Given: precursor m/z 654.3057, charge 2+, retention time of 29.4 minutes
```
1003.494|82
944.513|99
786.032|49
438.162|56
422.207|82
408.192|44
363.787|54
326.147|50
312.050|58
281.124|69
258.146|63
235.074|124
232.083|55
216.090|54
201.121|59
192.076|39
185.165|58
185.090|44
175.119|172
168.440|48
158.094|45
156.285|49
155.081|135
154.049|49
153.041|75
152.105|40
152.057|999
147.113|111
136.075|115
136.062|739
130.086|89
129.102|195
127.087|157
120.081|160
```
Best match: GPGNEANFVM[Oxidation]QK
Confidence in the match: 0.90
Modifications: oxidation on M10
Elemental formula: C55H86N16O19S
Measured neutral mass: 1306.597 Da
Residues the ladder does not order: G1-P2, G3-N4, E5-V9, M10-Q11
Peak labels: y1 (147.11) | y3 (422.21) | b2 (155.08) | b4 (326.15) | y1-H2O (129.10) | y1-NH3 (130.09) | y2-NH3 (258.15) | b5-NH3 (438.16) | a2 (127.09) | imm(F) (120.08)

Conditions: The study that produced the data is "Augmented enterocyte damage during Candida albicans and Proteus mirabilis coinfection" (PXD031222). The study's record names Candida albicans and Proteus mirabilis HI4320. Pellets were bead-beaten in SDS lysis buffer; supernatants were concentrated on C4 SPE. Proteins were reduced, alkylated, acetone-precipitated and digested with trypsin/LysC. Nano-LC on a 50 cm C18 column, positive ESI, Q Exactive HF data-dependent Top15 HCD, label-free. Enzyme: trypsin. Measurements were performed with Q Exactive HF as the instrument.